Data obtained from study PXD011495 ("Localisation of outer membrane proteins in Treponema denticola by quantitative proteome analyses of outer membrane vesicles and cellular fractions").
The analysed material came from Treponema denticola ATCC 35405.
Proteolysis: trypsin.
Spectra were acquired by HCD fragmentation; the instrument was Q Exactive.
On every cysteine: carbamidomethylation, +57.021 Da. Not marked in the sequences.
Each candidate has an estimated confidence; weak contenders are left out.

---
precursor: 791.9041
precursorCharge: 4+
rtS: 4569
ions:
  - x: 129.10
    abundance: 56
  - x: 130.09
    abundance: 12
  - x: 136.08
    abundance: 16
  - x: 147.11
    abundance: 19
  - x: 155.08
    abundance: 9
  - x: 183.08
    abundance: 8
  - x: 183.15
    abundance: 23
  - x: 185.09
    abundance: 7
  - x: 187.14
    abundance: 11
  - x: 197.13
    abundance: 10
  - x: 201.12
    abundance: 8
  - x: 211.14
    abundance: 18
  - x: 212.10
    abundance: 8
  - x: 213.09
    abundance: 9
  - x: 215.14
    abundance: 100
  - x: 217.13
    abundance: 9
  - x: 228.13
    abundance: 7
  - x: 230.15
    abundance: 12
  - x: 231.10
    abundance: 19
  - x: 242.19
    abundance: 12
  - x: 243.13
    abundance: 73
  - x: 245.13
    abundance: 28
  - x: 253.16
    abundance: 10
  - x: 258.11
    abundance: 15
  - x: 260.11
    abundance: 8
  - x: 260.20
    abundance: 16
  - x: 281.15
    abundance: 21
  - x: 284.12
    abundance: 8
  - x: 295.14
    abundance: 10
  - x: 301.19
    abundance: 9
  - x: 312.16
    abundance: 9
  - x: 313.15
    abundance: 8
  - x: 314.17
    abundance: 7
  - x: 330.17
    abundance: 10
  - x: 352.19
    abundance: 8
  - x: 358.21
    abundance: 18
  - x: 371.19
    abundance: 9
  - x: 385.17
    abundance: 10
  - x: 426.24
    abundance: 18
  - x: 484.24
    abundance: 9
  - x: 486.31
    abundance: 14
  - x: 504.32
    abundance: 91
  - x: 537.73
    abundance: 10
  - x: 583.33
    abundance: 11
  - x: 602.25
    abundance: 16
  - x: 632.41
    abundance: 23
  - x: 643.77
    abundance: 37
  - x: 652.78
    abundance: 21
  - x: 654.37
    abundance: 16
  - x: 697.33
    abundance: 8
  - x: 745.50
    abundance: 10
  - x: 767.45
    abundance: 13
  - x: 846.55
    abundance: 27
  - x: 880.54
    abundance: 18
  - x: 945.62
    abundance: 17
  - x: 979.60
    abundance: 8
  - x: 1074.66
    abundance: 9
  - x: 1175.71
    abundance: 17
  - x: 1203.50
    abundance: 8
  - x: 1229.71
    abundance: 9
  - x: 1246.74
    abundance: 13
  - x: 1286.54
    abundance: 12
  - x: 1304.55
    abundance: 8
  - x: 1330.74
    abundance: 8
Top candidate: LEAGMPLYGHEM[+15.9949]TEETLATEVTLKPFIK [0.50] / LEAGM[+15.9949]PLYGHEMTEETLATEVTLKPFIK [0.40]
Organism: Treponema denticola
Fragment annotation (best match): 147.11 y1, 260.20 y2, 504.32 y4, 632.41 y5, 745.50 y6, 846.55 y7, 945.62 y8, 1074.66 y9, 1175.71 y10, 1246.74 y11, 243.13 b2, 314.17 b3, 371.19 b4, 129.10 y1-H2O, 130.09 y1-NH3, 242.19 y2-H2O, 486.31 y4-H2O, 1229.71 y11-NH3, 215.14 a2, 183.15 int PL-CO, 201.12 int VT, 211.14 int PL, 213.09 int TE-H2O, 217.13 int PF-CO, 231.10 int TE, 245.13 int PF, 258.11 int EAG, 260.11 int AGM, 312.16 int TEV-H2O, 330.17 int TEV, 358.21 int PFI, 697.33 int PLYGHE, 136.08 imm Y